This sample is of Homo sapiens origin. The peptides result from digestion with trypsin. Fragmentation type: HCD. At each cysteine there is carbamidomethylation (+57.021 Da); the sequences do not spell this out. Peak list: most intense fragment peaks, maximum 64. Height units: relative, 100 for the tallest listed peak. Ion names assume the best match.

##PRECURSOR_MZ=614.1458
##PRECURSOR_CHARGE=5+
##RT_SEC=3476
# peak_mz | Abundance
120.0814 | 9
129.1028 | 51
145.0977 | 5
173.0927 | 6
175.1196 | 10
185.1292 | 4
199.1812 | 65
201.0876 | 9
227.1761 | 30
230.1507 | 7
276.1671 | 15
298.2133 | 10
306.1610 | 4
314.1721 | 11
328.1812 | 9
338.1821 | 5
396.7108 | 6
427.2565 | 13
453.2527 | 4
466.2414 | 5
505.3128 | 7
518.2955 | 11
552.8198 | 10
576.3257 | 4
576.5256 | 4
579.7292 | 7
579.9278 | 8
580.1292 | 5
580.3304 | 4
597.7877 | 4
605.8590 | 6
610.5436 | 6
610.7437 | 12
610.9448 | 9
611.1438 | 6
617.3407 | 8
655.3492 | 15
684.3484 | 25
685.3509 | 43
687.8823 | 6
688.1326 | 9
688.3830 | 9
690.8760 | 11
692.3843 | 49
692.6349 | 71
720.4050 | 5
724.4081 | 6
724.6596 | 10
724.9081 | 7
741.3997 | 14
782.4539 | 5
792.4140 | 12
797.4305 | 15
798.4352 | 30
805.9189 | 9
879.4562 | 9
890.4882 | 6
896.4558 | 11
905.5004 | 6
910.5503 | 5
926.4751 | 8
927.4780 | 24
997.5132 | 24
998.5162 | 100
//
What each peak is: 175.1196 (y1 +R), 276.1671 (y2 +T), 518.2955 (y4 +LE), 655.3492 (y5 +H), 328.1812 (y5(2+)), 792.4140 (y6 +H), 396.7108 (y6(2+)), 905.5004 (y7 +I), 453.2527 (y7(2+)), 552.8198 (y9(2+) +AK), 617.3407 (y10(2+) +E), 690.8760 (y11(2+) +F), 741.3997 (y12(2+) +T), 805.9189 (y13(2+) +E), 879.4562 (y14(2+) +F), 890.4882 (y23(3+)), 579.7292 (y25(5+) +KP), 173.0927 (b2 +AT), 145.0977 (a2), 610.5436 (p-18(5+)), 610.7437 (p-17(5+)), 120.0814 (immonium F), 579.9278 (y25(5+) 13C), 580.1292 (y25(5+) 13C2), 580.3304 (y25(5+) 13C3), 610.9448 (p-17(5+) 13C), 611.1438 (p-17(5+) 13C2)
Peptide matches:
  ATKPSALSRAVKVFETFEAKIHHLETR (prob. 99%)
Calculated mass: 3065.6774 Da | Precursor error: +4.9 ppm | Intensity explained: 25% | Protein match: Tyrosine 3-monooxygenase (TH, P07101) | Residues: 121-147 | Order not fixed by the main ion series: A1-T2, K3-P4, S5-V13, A19-K20, L24-E25